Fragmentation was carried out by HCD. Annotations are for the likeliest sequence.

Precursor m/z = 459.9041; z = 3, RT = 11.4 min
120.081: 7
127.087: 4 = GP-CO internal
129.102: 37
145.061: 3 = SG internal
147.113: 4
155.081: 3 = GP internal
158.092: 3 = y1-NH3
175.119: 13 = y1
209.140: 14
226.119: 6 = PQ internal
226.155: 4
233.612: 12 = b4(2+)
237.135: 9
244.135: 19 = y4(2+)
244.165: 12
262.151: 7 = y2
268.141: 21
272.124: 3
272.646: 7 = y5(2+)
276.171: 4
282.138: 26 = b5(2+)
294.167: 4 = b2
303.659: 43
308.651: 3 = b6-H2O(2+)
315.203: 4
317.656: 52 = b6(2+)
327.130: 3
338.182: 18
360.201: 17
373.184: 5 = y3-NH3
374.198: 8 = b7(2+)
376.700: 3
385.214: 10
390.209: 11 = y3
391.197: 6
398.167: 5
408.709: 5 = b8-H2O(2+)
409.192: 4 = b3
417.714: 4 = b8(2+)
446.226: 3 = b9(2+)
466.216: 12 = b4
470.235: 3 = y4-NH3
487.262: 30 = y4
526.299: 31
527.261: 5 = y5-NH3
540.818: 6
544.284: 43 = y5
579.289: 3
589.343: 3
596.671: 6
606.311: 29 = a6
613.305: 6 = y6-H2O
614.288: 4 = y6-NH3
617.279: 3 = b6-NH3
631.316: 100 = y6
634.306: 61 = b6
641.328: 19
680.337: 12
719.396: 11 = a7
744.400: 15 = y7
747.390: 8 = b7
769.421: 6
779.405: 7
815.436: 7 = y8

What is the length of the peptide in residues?
It contains 13 residues.

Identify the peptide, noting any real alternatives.
HRDGPALSGPQSR
Probability: 0.99

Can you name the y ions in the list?
y1, y2, y3, y4, y5, y6, y7 and y8.

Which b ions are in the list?
b2, b3, b4, b5, b6, b7, b8 and b9.

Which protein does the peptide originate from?
Thymidine phosphorylase (TYMP, P19971), residues 441 to 453.